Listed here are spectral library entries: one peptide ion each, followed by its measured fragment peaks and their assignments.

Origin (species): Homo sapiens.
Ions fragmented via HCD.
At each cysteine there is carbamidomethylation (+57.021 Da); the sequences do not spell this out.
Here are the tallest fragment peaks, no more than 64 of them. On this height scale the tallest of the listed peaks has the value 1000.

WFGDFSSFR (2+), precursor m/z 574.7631
(815.37, 1000) y7
(962.44, 512) y8
(643.32, 487) y5
(159.09, 361) imm W
(289.13, 327)
(306.16, 323) a2
(283.24, 222)
(496.25, 212) y4
(419.23, 209)
(359.15, 183)
(170.06, 173)
(234.13, 173)
(837.45, 159)
(758.35, 157) y6
(374.15, 108)
(317.13, 107)
(120.08, 98) imm F
(130.07, 98)
(740.39, 93)
(244.11, 87)
(175.12, 85) y1
(261.14, 82)
(133.09, 78)
(346.16, 76)
(132.08, 73)
(461.18, 71)
(409.22, 68) y3
(489.18, 67)
(706.88, 36)
(815.21, 32)
(239.16, 30)
(187.09, 28)
(334.16, 27) b2
(479.22, 26) y4-NH3
(464.96, 26)
(370.70, 25)
(159.08, 25)
(566.25, 25) prec-NH3^2+
(1017.46, 25)
(239.09, 25)
(289.11, 24)
(1018.44, 23)
(797.36, 23) y7-H2O
(833.28, 20)
(481.23, 19)
(284.24, 19)
(232.11, 18)
(385.69, 17)
(235.11, 16) FS internal
(222.96, 16)
(144.08, 15)
(261.33, 15)
(250.09, 15)
(208.03, 14)
(170.05, 12)
(125.90, 10)
P(correct): 0.99

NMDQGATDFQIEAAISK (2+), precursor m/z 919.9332
(1222.64, 1000) y11
(246.09, 766) b2
(1350.70, 744) y13
(234.15, 622) y2
(1121.59, 569) y10
(618.35, 517) y6
(170.09, 470)
(418.27, 446) y4
(731.43, 440) y7
(489.30, 430) y5
(1006.56, 419) y9
(218.10, 413) a2
(347.23, 382) y3
(361.12, 289) b3
(859.49, 276) y8
(1293.68, 256) y12
(617.24, 245) b6
(229.06, 209) b2-NH3
(740.38, 204)
(489.18, 200) b4
(968.48, 160)
(301.11, 152) DQG internal
(147.11, 152) y1
(378.14, 149)
(244.09, 148) DQ internal
(546.20, 139) b5
(129.10, 136) y1-H2O
(1593.78, 130) y15
(600.21, 114) b6-NH3
(1461.73, 111) y14-NH3
(839.45, 109)
(343.11, 107) b3-H2O
(1332.70, 102) y13-H2O
(153.07, 102)
(1478.75, 95) y14
(344.09, 92) b3-NH3
(326.08, 91)
(216.13, 88) y2-H2O
(529.17, 88) b5-NH3
(583.19, 87)
(1039.53, 82)
(438.16, 81)
(1221.52, 79) b11
(593.30, 72)
(599.23, 51) b6-H2O
(565.17, 49)
(842.46, 49) y8-NH3
(701.26, 49) b7-NH3
(537.18, 48)
(485.18, 48)
(718.29, 46) b7
(582.20, 46)
(841.48, 44) y8-H2O
(130.09, 42) y1-NH3
(181.06, 40)
(355.13, 40)
(700.27, 38) b7-H2O
(375.13, 37) MDQ internal
(473.20, 36)
(302.08, 35)
(683.24, 35)
(672.39, 35)
(410.17, 34)
(1047.51, 33)
P(correct): 0.99

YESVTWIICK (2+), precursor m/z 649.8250
(136.08, 1000) imm Y
(265.12, 629) a2
(293.11, 397) b2
(307.14, 287) y2
(251.12, 261)
(1006.54, 242) y8
(201.12, 240) VT internal
(420.23, 229) y3
(820.44, 203) y6
(793.44, 202)
(693.40, 175)
(120.08, 147)
(362.13, 141) b3-H2O
(680.36, 135)
(533.31, 130) y4
(770.37, 125)
(380.14, 117) b3
(446.26, 113)
(279.12, 111)
(719.39, 110) y5
(143.12, 106)
(110.07, 105)
(147.11, 99) y1
(129.10, 96) y1-H2O
(104.05, 89)
(288.13, 78)
(456.22, 76)
(202.09, 75)
(940.51, 73)
(401.22, 66) TWI internal
(692.90, 63)
(159.09, 63) imm W
(664.42, 55)
(102.06, 53) imm E
(159.11, 53)
(130.09, 51) y1-NH3
(569.31, 49)
(171.11, 49)
(587.32, 49)
(91.05, 46)
(474.23, 46) SVTW internal
(919.51, 46) y7
(229.12, 46)
(274.12, 45) IC internal
(206.10, 44)
(543.79, 42)
(593.33, 41)
(187.14, 40)
(662.33, 39)
(989.54, 38)
(563.81, 36)
(183.15, 36)
(1135.58, 36) y9
(470.75, 34)
(215.14, 33)
(324.16, 32)
(849.49, 32)
(397.26, 32)
(619.30, 31)
(119.05, 31)
(876.44, 31)
(210.02, 31)
(437.24, 31)
(101.07, 29)
P(correct): 0.99